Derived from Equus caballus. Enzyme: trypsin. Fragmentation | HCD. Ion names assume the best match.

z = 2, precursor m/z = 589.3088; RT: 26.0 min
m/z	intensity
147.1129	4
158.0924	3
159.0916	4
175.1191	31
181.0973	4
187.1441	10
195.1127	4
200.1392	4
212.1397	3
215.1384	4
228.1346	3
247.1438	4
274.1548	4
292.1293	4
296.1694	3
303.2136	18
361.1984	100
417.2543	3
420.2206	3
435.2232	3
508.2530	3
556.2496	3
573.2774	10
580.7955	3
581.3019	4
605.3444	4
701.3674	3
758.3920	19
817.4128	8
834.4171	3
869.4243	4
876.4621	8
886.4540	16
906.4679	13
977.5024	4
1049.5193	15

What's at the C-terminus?
Arginine [R].

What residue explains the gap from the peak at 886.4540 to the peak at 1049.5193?
With a residue mass of 163.0633, tyrosine (Y) matches the gap of 163.0653.

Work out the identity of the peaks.
175.1191 y1, 361.1984 y2, 573.2774 y4, 701.3674 y5, 758.3920 y6, 886.4540 y7, 1049.5193 y8, 420.2206 b3, 605.3444 b5, 817.4128 b7, 158.0924 y1-NH3, 556.2496 y4-NH3, 869.4243 y7-NH3, 435.2232 y7-NH3^2+, 274.1548 b2-H2O, 580.7955 parent-NH3^2+, 292.1293 internal-YQ, 159.0916 immonium W

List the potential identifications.
1. KYQGKPDWR [99%]

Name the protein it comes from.
Gastric triacylglycerol lipase (LIPA, A0A9L0TRN5), residues 447 to 455.